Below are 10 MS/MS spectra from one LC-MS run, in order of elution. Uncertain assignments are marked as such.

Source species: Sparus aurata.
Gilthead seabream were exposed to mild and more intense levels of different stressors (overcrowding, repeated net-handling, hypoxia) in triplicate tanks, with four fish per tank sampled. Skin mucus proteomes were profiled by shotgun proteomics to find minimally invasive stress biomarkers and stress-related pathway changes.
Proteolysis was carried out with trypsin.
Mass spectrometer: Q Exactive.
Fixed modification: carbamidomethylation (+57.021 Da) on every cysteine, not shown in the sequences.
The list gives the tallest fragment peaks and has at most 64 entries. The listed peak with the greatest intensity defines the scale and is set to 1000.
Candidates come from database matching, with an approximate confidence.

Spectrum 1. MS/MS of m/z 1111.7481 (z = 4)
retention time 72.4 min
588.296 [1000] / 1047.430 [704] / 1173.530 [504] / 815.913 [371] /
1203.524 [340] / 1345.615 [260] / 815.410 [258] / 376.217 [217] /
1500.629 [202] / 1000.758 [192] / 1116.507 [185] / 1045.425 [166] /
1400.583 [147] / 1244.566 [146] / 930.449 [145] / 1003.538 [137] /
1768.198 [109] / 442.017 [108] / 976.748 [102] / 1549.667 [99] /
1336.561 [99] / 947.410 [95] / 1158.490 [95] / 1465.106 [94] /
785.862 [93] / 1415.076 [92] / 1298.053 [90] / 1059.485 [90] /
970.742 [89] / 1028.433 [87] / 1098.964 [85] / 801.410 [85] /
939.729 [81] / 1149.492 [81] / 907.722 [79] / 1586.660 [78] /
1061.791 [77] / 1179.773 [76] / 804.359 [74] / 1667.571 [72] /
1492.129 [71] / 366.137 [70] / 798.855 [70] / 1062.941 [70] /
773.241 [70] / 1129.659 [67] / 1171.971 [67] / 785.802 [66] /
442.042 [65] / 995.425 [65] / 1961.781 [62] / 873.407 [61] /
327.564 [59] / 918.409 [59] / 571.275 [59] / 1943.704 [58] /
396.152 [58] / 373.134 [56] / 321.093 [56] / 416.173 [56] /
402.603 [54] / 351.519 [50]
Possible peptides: unassigned

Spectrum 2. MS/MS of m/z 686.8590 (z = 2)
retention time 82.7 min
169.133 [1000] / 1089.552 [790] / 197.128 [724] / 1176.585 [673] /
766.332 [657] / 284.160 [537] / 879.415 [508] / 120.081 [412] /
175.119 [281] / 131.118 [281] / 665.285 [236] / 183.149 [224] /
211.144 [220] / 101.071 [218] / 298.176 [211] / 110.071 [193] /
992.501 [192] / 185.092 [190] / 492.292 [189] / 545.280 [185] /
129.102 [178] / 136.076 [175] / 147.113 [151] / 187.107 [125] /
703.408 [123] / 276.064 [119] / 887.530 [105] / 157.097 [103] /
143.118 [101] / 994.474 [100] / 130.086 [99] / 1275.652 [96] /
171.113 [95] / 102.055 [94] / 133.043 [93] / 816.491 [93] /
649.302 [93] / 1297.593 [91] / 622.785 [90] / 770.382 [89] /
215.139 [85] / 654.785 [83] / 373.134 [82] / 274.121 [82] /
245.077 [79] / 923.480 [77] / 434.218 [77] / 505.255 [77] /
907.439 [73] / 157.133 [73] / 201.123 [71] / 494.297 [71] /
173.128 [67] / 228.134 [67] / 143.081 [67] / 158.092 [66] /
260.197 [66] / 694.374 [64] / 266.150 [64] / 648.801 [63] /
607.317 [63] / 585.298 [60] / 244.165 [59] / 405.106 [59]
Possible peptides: no confident match
A peptide near this m/z would explain some peaks: LCDEQLSSQSHYDFGLR [z=3] - 175.119 (y1+), 274.121 (b2+), 492.292 (y4+), 607.317 (y5+), 770.382 (y6+), 907.439 (y7+), 994.474 (y8+)

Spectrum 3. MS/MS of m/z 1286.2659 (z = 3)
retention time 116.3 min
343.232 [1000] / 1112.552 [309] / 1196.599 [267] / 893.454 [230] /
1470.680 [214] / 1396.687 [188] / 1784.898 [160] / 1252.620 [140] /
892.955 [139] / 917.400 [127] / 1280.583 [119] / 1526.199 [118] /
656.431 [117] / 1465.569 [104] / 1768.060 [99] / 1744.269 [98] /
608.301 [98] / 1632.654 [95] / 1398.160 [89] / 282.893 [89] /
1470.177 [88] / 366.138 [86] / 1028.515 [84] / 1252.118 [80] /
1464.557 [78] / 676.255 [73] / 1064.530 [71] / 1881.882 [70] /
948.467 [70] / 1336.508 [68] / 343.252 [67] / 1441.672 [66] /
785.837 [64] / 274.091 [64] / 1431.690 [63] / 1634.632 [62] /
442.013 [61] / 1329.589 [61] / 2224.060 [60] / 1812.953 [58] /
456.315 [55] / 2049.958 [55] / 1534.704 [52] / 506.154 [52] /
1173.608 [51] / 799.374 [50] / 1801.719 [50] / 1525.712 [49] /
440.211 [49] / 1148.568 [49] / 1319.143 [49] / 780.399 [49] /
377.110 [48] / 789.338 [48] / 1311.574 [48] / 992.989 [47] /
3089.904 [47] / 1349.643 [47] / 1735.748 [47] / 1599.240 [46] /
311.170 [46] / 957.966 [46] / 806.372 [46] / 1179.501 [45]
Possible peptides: no peptide assigned

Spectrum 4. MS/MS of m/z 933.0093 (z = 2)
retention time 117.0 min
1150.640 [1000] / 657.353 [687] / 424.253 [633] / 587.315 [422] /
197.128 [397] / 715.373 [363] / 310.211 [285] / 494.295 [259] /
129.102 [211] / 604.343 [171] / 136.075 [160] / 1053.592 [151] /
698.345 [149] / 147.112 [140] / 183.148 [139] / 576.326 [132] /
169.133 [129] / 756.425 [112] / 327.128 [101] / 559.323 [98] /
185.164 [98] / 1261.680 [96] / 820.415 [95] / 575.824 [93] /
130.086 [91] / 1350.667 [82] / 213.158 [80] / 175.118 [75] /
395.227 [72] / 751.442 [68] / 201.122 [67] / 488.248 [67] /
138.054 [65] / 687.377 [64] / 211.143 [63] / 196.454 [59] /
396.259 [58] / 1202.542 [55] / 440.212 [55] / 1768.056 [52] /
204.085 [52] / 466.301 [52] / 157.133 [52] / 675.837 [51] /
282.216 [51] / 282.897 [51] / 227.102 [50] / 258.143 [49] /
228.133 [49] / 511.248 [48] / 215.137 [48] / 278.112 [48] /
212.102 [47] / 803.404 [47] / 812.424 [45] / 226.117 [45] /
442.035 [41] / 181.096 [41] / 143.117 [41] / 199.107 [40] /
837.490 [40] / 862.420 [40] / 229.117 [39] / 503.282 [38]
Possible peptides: no confident match

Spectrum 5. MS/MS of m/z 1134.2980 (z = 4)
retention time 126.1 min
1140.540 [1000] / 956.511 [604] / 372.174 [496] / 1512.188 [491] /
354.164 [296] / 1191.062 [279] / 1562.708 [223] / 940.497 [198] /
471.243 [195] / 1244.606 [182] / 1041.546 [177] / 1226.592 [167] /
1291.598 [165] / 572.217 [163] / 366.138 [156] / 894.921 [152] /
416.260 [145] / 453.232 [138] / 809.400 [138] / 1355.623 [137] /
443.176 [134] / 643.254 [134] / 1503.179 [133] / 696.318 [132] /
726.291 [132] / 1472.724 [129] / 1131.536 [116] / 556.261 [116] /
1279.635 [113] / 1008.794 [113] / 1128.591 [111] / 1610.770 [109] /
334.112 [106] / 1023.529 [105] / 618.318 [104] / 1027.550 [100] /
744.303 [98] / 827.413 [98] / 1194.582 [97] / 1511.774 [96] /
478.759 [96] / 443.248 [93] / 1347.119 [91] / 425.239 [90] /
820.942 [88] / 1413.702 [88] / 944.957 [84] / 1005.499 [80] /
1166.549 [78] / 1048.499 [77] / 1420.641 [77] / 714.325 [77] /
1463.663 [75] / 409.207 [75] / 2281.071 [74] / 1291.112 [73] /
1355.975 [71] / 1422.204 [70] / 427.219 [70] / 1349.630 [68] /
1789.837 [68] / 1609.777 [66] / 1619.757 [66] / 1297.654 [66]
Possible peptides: no peptide assigned

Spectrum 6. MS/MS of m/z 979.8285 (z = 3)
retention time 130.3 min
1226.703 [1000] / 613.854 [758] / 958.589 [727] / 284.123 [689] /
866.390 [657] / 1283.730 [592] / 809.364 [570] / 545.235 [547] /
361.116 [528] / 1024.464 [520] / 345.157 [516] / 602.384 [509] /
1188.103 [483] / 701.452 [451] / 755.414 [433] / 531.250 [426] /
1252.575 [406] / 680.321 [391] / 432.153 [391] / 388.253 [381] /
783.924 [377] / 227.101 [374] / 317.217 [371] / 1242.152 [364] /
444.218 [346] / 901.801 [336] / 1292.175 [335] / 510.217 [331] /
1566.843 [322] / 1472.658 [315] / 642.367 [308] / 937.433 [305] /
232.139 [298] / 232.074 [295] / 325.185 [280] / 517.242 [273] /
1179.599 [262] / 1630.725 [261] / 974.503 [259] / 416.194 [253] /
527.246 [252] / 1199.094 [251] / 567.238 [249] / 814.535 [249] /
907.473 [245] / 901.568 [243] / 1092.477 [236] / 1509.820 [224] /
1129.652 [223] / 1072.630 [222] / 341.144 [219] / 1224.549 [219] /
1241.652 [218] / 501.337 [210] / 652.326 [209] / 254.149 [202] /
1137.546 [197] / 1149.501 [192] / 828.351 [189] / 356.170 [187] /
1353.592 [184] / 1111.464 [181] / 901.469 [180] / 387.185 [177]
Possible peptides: no peptide assigned

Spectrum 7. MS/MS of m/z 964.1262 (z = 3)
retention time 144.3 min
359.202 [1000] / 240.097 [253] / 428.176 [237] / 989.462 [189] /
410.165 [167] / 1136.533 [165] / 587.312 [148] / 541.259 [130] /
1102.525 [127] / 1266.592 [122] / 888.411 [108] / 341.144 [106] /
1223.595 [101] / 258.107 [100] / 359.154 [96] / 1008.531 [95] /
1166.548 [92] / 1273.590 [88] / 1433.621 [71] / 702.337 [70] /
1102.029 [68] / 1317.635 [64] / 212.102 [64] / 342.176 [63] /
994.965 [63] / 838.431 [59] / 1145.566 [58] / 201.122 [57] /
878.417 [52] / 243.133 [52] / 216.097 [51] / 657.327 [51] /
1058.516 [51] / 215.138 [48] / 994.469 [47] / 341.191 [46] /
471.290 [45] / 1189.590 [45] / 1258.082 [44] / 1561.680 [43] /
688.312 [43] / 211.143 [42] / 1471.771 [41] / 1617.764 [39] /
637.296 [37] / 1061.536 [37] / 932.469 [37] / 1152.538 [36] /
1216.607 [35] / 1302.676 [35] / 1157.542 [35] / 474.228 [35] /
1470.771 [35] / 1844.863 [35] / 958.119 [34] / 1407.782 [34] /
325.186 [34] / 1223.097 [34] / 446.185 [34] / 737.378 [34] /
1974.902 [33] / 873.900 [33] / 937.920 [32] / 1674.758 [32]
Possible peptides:
1. TNYGLNMSEGTVGNMAELGITESFQVK | 0.60
Annotation: 216.097 (b2+), 737.378 (y6+), 838.431 (y7+), 932.469 (y18-NH3++), 958.119 (p-H2O+++), 1008.531 (y9+)

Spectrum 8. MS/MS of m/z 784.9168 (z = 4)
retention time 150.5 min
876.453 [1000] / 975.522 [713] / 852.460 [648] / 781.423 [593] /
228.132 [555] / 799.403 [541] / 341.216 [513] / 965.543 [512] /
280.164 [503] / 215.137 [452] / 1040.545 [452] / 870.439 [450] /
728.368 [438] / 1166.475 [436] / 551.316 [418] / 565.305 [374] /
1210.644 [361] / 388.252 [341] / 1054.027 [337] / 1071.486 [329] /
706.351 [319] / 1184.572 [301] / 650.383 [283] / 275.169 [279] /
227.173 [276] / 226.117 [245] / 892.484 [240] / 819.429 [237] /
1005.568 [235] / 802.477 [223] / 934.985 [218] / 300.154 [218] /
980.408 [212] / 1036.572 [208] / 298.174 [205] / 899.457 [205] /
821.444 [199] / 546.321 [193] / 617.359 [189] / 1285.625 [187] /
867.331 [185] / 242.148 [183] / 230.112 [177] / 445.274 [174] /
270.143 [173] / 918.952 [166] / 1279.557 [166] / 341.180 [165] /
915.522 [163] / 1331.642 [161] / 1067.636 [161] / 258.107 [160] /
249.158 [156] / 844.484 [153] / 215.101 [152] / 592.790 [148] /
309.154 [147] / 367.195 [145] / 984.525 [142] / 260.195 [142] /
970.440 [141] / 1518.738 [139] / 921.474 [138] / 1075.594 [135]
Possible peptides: no reliable match

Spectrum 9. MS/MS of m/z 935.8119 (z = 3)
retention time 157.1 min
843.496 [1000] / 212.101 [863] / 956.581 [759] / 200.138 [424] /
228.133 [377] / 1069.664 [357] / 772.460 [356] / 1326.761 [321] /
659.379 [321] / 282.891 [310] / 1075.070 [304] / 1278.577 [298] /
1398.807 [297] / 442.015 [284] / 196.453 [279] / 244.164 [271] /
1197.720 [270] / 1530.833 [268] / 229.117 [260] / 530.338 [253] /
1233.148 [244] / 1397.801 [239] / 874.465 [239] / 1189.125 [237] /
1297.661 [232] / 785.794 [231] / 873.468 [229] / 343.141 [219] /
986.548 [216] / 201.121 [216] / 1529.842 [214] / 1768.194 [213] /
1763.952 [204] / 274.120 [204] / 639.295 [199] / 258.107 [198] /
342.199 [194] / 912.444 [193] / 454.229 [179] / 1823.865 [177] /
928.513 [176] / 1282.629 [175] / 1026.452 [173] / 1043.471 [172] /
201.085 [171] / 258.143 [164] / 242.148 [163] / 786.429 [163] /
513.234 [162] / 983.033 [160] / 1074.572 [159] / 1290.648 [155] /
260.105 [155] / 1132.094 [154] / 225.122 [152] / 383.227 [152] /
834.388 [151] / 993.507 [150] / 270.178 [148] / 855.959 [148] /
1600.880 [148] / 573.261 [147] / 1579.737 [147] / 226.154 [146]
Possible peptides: no confident match

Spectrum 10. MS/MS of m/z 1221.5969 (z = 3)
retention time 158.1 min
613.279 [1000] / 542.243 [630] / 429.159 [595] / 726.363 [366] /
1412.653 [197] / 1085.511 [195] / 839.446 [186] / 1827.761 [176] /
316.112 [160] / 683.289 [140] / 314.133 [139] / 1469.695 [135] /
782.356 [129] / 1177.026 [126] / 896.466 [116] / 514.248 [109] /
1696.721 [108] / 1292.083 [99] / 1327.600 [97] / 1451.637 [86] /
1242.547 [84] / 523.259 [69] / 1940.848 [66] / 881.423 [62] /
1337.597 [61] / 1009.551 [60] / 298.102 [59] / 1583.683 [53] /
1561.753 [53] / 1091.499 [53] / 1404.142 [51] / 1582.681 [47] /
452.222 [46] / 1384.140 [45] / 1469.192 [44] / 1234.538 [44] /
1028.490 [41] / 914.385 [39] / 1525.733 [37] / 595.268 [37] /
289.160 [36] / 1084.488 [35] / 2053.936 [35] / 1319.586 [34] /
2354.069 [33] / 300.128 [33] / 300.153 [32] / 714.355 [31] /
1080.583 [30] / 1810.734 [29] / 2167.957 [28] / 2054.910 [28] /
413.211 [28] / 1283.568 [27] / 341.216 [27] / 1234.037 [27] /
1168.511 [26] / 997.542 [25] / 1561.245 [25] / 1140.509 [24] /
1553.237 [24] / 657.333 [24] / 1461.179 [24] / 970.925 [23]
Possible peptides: none found